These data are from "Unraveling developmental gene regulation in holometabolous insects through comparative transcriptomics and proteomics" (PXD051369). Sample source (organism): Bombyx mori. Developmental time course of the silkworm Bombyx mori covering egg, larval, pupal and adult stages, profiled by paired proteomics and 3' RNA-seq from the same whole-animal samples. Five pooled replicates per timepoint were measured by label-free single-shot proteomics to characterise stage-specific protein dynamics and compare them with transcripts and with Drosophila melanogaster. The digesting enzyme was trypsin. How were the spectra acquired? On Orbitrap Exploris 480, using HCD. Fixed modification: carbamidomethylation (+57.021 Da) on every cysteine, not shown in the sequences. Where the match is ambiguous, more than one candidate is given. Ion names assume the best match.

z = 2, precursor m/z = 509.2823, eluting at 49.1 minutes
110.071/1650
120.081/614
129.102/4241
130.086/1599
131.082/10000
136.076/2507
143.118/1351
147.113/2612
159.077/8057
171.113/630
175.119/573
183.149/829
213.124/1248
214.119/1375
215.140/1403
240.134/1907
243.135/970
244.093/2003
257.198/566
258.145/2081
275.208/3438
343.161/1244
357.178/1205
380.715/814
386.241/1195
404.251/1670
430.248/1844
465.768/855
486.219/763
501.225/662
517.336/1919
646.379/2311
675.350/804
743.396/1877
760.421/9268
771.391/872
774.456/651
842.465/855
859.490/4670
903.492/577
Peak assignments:
| m/z | ion |
|---|---|
| 147.11 | y1 |
| 275.21 | y2 |
| 404.25 | y3 |
| 517.34 | y4 |
| 646.38 | y5 |
| 760.42 | y6 |
| 380.72 | y6^2+ |
| 859.49 | y7 |
| 430.25 | y7^2+ |
| 465.77 | y8^2+ |
| 159.08 | b2 |
| 258.15 | b3 |
| 129.10 | y1-18 |
| 130.09 | y1-17 |
| 257.20 | y2-18 |
| 386.24 | y3-18 |
| 743.40 | y6-17 |
| 842.47 | y7-17 |
| 240.13 | b3-18 |
| 131.08 | a2 |
| 143.12 | int(AV-28) |
| 171.11 | int(AV) |
| 214.12 | int(VN) |
| 215.14 | int(EI-28) |
| 243.14 | int(EI) |
| 244.09 | int(NE) |
| 343.16 | int(VNE) |
| 357.18 | int(NEI) |
| 486.22 | int(NEIE) |
First choice: SAVNEIEKK (prob. 99%)
Modified residues: none
Formula: C43H76N12O16
Cleavages seen: 8 of 8
Measured neutral mass: 1016.550 Da
Order not fixed by the main ion series: none